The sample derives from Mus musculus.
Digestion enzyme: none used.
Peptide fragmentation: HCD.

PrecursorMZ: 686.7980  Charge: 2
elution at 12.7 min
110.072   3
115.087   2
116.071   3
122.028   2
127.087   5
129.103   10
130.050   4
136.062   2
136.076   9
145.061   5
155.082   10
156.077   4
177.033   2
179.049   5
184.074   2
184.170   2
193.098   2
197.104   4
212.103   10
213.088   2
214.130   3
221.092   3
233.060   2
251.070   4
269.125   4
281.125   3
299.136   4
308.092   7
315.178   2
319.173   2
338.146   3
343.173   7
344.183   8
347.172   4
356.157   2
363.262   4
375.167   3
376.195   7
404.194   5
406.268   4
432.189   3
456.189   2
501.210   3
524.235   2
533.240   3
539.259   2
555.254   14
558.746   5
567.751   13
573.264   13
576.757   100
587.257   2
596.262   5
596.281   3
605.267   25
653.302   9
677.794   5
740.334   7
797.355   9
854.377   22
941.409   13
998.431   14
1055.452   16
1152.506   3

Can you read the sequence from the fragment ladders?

With a charge of 2+, the precursor at m/z 686.7980 amounts to 1371.581 Da as a neutral molecule.

From the C-terminus, the y series, with water plus one proton (19.018) as its origin:
y 319.173: +300.155 = a stretch that the mass alone does not identify
y 376.195: +57.022 = G
y 539.259: +163.064 = Y
y 596.281: +57.022 = G
y 653.302: +57.021 = G
y 740.334: +87.032 = S
y 797.355: +57.021 = G
y 854.377: +57.022 = G
y 941.409: +87.032 = S
y 998.431: +57.022 = G
y 1055.452: +57.021 = G
y 1152.506: +97.054 = P
Spacing between the final y ion and MH+: 220.08 = a gap that could be G + Y

Reading from the N-terminal end, the b series starts at a proton (1.007):
b2 221.092: +220.085 = a gap that could be G + Y
b4 375.167: +154.075 = a gap that could be G + P
b5 432.189: +57.022 = G

From these steps alone: [220.085]PGGSGGSGGYG[300.155].

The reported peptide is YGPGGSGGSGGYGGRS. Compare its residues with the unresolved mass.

220.085 = YG (calculated 220.085)
300.155 = GRS (calculated 300.155)
Whole peptide: calculated 1371.580 Da, measured 1371.581.

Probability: 99%
Fragment annotation:
576.757 y14++
605.267 y15++
854.377 y10
1055.452 y13
998.431 y12
567.751 y14-H2O++
941.409 y11
212.103 int. GPG
155.082 int. GP
653.302 y7
797.355 y9
136.076 Y immonium
740.334 y8
376.195 y4
596.262 y15-H2O++
677.794 precursor-H2O++
404.194 a5
145.061 int. GS
127.087 int. GP-CO
347.172 a4
269.125 int. GPGG
299.136 int. PGGS
214.130 int. GR
432.189 b5
221.092 b2
1152.506 y14
596.281 y6
375.167 b4
501.210 b6-H2O
356.157 int. PGGSG
539.259 y5
319.173 y3
193.098 a2